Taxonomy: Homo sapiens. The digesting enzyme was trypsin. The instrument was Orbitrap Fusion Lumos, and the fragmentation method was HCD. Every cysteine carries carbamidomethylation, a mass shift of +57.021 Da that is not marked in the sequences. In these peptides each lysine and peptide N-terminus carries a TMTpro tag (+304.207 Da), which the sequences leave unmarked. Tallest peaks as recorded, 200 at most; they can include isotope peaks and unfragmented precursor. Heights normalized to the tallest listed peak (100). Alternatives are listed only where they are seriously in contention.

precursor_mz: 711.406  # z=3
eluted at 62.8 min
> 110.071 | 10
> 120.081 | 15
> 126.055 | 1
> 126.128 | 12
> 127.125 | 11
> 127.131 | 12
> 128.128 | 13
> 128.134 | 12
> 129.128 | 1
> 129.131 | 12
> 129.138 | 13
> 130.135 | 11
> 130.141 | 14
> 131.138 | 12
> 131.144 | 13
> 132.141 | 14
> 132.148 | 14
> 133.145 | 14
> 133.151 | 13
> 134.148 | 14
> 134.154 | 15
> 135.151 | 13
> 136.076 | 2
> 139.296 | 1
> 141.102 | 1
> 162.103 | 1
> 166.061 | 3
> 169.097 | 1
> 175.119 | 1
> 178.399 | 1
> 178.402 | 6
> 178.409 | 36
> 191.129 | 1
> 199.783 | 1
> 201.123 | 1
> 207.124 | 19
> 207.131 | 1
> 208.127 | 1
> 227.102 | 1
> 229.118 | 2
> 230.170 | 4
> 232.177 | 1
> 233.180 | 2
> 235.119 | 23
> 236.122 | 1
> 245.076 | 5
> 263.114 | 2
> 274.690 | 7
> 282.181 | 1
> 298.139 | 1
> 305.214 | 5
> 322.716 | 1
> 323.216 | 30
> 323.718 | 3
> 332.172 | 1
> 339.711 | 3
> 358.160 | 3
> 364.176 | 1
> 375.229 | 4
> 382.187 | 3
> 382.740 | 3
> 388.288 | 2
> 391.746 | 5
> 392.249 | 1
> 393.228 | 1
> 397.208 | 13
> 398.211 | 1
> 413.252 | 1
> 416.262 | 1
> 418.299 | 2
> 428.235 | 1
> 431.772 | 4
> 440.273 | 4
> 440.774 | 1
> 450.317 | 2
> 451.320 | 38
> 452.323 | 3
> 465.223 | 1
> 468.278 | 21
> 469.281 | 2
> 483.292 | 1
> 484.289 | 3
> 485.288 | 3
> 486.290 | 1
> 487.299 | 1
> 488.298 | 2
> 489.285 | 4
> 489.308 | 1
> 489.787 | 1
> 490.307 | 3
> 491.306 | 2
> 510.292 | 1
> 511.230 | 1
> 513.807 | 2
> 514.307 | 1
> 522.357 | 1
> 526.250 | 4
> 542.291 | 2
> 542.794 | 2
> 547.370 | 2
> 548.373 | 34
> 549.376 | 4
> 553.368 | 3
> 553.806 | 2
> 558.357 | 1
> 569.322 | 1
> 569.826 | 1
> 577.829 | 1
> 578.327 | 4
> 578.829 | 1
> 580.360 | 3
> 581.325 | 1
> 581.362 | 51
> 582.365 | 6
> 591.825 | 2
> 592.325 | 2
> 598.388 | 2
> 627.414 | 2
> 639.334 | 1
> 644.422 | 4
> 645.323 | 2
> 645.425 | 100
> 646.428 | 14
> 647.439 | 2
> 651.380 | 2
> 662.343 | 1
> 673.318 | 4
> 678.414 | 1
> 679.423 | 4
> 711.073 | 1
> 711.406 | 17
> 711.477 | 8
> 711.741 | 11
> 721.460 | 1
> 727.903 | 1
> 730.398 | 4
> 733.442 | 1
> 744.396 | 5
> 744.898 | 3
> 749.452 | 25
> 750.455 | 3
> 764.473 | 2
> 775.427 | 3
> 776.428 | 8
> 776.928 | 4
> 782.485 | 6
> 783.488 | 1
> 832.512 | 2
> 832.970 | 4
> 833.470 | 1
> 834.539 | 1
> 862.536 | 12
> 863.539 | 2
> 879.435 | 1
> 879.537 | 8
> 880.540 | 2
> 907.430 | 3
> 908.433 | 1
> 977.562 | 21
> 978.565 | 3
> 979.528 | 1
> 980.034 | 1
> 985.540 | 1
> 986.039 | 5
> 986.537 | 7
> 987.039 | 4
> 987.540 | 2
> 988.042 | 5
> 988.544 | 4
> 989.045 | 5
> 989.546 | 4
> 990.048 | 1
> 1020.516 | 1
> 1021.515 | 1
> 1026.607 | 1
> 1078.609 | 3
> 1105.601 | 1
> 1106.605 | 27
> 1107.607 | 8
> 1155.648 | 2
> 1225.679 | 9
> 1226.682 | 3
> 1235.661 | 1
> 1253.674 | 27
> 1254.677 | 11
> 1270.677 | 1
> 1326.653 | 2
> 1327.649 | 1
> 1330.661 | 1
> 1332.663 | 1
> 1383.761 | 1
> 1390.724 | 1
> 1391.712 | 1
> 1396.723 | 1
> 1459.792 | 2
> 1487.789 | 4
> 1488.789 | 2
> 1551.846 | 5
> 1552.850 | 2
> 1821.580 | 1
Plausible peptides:
  YLPALDEFPHPPK [almost certain]
Mods: only the fixed ones | Chemical formula: C90[13C]14H156N18[15N]4O25 | Calculated mass: 2131.1963 Da | From protein: Gem-associated protein 4 (GEMIN4, P57678) | Protein positions: 189-201 | Residues whose order the peaks leave open: none
Explained peaks: Imm-H 110.071, Imm-F 120.081, reporter ion 126.128, reporter ion 127.125, reporter ion 127.131, reporter ion 128.128, reporter ion 128.134, reporter ion 129.128, reporter ion 129.131, reporter ion 129.138, reporter ion 130.135, reporter ion 130.141, reporter ion 131.138, reporter ion 131.144, reporter ion 132.141, reporter ion 132.148, reporter ion 133.145, reporter ion 133.151, reporter ion 134.148, reporter ion 134.154, reporter ion 135.151, Imm-Y 136.076, internal PA-CO 141.102, internal PA 169.097, internal LD-CO 201.123, internal PH-CO 207.124, internal PH-CO isotope 208.127, internal LD 229.118, internal PH 235.119, internal PH isotope 236.122, internal DE 245.076, y2 2+ 274.690, internal LPA 282.181, intact tag 305.214, y3 2+ 323.216, y3 2+ isotope 323.718, internal PHP 332.172, internal LDE 358.160, internal FPH 382.187, y4 2+ 391.746, y4 2+ isotope 392.249, internal PALD 397.208, internal PALD isotope 398.211, y5 2+ 440.273, y5 2+ isotope 440.774, y1 451.320, y1 isotope 452.323, b1 468.278, b1 isotope 469.281, internal EFPH 511.230, y6 2+ 513.807, y6 2+ isotope 514.307, internal PALDE 526.250, y2 548.373, y2 isotope 549.376, a2 553.368, y7-H2O 2+ 569.322, y7-H2O 2+ isotope 569.826, y7 2+ 578.327, y7 2+ isotope 578.829, b2 581.362, b2 isotope 582.365, y3-H2O 627.414, y3 645.425, y3 isotope 646.428, internal PALDEF 673.318, b3 678.414, prec 3+ 711.406, prec 3+ isotope 711.741, a4 721.460, y10 2+ 727.903, b10 2+ 744.396, b10 2+ isotope 744.898, b4 749.452, b4 isotope 750.455, y4-H2O 764.473, y11 2+ 776.428, y11 2+ isotope 776.928, y4 782.485, y4 isotope 783.488, y12 2+ 832.970, y12 2+ isotope 833.470, a5 834.539, b5 862.536, b5 isotope 863.539, y5 879.537, y5 isotope 880.540, b6 977.562, b6 isotope 978.565, y6 1026.607, a7 1078.609, b7 1106.605, b7 isotope 1107.607, y7 1155.648, a8 1225.679, a8 isotope 1226.682, b8-H2O 1235.661, b8 1253.674, b8 isotope 1254.677, y8 1270.677, y9 1383.761, a10 1459.792, b10 1487.789, b10 isotope 1488.789, y11 1551.846, y11 isotope 1552.850